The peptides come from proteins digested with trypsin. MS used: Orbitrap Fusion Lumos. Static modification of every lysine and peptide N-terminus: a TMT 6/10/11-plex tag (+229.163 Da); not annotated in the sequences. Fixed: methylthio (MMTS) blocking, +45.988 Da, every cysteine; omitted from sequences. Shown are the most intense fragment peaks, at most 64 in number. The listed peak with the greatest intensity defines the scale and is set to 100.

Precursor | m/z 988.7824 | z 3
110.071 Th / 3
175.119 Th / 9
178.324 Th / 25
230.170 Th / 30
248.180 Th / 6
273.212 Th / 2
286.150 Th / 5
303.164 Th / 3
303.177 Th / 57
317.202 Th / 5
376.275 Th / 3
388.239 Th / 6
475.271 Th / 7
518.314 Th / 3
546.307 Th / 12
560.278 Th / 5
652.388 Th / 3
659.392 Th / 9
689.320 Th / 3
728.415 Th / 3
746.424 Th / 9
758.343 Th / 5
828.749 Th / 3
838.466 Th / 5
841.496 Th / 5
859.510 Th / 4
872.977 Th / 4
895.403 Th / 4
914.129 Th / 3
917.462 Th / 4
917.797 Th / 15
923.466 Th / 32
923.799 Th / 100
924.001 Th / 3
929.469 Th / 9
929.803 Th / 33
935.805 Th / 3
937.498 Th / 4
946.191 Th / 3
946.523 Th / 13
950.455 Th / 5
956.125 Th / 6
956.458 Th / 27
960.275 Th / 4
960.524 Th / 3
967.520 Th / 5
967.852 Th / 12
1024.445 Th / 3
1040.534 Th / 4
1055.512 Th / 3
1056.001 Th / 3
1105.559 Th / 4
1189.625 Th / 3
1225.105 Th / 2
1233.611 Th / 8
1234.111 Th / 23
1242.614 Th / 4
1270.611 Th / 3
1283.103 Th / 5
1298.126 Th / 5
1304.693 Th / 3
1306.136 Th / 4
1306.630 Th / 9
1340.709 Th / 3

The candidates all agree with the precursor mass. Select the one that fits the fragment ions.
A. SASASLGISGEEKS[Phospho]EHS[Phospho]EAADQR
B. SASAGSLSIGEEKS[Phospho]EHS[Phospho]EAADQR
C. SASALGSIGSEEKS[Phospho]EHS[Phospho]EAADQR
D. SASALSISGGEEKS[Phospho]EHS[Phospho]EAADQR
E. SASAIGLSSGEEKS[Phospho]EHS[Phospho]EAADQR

It is D, SASALSISGGEEKS[Phospho]EHS[Phospho]EAADQR. Matched b and y ions stand at 11 for A, 10 for B, 11 for C, 13 for D and 11 for E.

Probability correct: 0.98
Identified fragments: 175.119: y1, 303.177: y2, 560.278: y5, 689.320: y6, 317.202: b1, 388.239: b2, 475.271: b3, 546.307: b4, 659.392: b5, 746.424: b6, 859.510: b7, 1189.625: b11, 838.466: b13++, 286.150: y2-NH3, 758.343: y7-H3PO4, 895.403: y8-H3PO4, 1024.445: y9-H3PO4, 728.415: b6-H2O, 841.496: b7-H2O, 872.977: b14-H3PO4++, 937.498: b15-H3PO4++, 518.314: a4, 956.125: parent-H3PO4+++, 110.071: H immonium, 230.170: intact tag